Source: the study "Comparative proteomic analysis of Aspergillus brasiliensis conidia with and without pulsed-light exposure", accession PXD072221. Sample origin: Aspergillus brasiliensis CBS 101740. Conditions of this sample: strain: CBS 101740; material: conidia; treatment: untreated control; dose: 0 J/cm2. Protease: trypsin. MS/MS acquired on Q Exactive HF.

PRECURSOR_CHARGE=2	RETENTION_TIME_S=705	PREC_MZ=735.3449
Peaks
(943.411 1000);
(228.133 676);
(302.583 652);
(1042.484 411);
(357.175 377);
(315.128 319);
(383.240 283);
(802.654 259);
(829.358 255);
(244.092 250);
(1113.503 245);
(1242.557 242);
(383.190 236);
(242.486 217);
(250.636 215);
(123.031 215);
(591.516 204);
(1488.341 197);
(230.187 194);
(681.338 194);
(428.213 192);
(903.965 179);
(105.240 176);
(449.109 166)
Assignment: LNEAVNSDEDHVK
ID confidence: 0.99
Modified residues: none; Elemental formula: C60H96N18O25; Theoretical neutral mass: 1468.6794 Da; Precursor mass error: -2.8 ppm; Backbone bonds with an ion: 6 of 12; Source protein: Alpha-mannosidase (ASPBRDRAFT_115517, A0A1L9UVH3); Residues: 51-63; Neutral mass: 1468.675 Da; Residues the ladder does not order: L1-N2, S7-D10, H11-K13
Peak annotations:
* 383.240 = y3
* 829.358 = y7
* 943.411 = y8
* 1042.484 = y9
* 1113.503 = y10
* 1242.557 = y11
* 228.133 = b2
* 357.175 = b3
* 428.213 = b4
* 244.092 = internal NE
* 315.128 = internal NEA